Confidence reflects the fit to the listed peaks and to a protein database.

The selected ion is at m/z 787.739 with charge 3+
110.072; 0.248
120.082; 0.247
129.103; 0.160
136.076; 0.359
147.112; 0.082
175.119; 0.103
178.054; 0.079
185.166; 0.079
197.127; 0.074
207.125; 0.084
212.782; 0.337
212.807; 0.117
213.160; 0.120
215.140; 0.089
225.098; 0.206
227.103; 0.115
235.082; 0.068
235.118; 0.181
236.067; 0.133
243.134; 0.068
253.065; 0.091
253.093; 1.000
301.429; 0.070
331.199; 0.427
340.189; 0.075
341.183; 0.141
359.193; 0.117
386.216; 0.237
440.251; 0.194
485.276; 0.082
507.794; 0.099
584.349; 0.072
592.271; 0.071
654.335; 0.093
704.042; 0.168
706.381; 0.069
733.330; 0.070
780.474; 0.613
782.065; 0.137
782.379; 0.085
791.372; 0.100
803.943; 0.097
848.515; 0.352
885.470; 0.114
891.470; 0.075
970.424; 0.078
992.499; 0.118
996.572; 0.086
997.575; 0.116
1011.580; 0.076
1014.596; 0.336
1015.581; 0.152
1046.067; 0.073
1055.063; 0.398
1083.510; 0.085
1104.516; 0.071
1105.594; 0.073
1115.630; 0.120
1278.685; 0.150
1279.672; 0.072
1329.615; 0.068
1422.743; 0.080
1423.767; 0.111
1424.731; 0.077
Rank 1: DHPELYSQIYTPHPVVVPGGR [99%]
Modified residues: none
Formula: C108H161N29O31
Calculated monoisotopic mass: 2360.1913 Da
Protein match: Trehalase (treh, A0A8M1PUG5)
Position in protein: 144-164
Protein's organism: Danio rerio
Measured neutral mass: 2360.195 Da
Assigned peaks: 110.072: imm. H, 136.076: imm. Y, 175.119: y1, 197.127: int. PV, 207.125: int. HP-28, 215.140: int. EL-28, 225.098: a2, 227.103: int. PE, 235.082: b2-18, 235.118: int. HP, 243.134: int. EL, 253.093: b2, 340.189: int. PEL, 386.216: y4, 485.276: y5, 507.794: y10^2, 584.349: y6, 592.271: b5, 780.474: y8, 782.065: parent-17^3, 782.379: b13-18^2, 791.372: b13^2, 803.943: y15^2, 885.470: y16^2, 970.424: b8, 997.575: y10-17, 1014.596: y10, 1046.067: y19-18^2, 1055.063: y19^2, 1083.510: b9, 1115.630: y11, 1278.685: y12, 1329.615: b11-18

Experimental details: The biological material was derived from Danio rerio. Sample conditions: material: gastrointestinal tract. Cleaved with trypsin. Instrument used: Q Exactive HF. Fragmentation used: HCD.